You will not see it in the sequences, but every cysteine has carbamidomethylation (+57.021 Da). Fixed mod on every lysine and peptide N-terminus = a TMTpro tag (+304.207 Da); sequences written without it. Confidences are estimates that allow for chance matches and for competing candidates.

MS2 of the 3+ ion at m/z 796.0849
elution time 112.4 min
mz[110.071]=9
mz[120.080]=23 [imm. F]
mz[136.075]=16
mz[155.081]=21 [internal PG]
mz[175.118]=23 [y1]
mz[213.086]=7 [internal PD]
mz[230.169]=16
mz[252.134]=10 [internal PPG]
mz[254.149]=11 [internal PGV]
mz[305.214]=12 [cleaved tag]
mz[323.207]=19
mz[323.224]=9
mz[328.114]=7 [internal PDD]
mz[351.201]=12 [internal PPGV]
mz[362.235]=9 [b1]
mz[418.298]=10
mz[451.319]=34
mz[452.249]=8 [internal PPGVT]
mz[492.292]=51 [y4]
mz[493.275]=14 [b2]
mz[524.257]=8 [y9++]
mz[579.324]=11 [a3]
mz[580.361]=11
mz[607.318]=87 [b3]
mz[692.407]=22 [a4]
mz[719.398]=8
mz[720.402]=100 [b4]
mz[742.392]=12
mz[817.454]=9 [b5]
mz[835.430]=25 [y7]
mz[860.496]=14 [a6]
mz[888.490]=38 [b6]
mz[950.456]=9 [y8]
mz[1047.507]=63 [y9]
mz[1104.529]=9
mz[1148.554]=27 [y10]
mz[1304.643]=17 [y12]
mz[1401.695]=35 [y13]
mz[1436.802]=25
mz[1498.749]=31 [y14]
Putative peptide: GMNLPAPPGVTPDDLDAFVR
Confidence: high
Modified residues: only the fixed ones; Share of listed intensity explained: 80%; Bond coverage: 14 of 19; Species: Mus musculus; Precursor neutral mass: 2385.233 Da

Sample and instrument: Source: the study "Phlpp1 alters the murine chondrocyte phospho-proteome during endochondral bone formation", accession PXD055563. The sample was sourced from Mus musculus. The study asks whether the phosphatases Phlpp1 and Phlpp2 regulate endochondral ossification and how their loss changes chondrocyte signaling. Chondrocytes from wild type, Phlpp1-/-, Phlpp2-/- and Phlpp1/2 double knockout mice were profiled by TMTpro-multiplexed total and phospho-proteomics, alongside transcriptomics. The sample: material: chondrocytes; extract: total protein (unenriched); fraction: 03. Proteins were proteolysed with trypsin. Spectra from Orbitrap Fusion Lumos.